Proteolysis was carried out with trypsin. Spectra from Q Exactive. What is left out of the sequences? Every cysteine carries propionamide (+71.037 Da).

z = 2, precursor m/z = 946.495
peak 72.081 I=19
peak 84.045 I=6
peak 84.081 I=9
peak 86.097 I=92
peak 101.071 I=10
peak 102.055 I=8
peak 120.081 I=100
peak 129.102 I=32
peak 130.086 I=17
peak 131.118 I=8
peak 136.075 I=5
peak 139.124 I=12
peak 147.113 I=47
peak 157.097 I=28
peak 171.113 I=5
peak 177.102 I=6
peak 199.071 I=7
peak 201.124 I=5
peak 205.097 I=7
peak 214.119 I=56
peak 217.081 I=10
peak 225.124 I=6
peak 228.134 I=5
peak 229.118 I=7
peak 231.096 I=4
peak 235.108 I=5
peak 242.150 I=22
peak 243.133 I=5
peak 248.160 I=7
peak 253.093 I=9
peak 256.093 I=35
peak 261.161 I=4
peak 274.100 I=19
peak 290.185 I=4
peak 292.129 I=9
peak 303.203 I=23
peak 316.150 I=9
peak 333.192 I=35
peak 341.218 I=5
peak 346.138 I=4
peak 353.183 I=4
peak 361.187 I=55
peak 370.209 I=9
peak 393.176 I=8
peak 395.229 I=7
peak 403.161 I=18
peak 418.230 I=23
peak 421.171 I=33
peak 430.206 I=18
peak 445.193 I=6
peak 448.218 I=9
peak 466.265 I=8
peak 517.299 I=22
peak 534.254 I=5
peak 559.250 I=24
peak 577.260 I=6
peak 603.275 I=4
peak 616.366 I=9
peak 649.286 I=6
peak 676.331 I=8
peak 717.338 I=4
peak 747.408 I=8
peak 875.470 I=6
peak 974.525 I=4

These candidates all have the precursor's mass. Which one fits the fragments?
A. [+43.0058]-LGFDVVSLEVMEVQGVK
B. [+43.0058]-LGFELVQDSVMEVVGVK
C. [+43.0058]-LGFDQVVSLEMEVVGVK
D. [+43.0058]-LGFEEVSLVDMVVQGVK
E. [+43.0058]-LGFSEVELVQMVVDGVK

Best fit: E
Matched b and y ions stand at 5 for A, 5 for B, 5 for C, 7 for D and 14 for E.

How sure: good
Labelled peaks:
ion	m/z
immonium V	72.081
immonium E-H2O	84.045
immonium K-NH3	84.081
immonium L/I	86.097
immonium Q	101.071
immonium E	102.055
immonium F	120.081
a(1)	129.102
y(1)-NH3	130.086
y(1)	147.113
b(1)	157.097
internal GF-CO	177.102
internal SE-H2O	199.071
internal EV-CO	201.124
internal GF	205.097
b(2)	214.119
internal SE	217.081
internal EL-H2O	225.124
internal VQ	228.134
internal EV	229.118
internal FS	235.108
internal EL	243.133
internal GFS	292.129
y(3)	303.203
internal SEV	316.150
a(3)	333.192
internal LVQ	341.218
b(3)	361.187
y(4)	418.230
internal GFSE	421.171
b(4)-H2O	430.206
internal SEVE	445.193
b(4)	448.218
y(5)	517.299
b(5)-H2O	559.250
b(5)	577.260
y(6)	616.366
b(6)	676.331
y(7)	747.408
y(8)	875.470
y(9)	974.525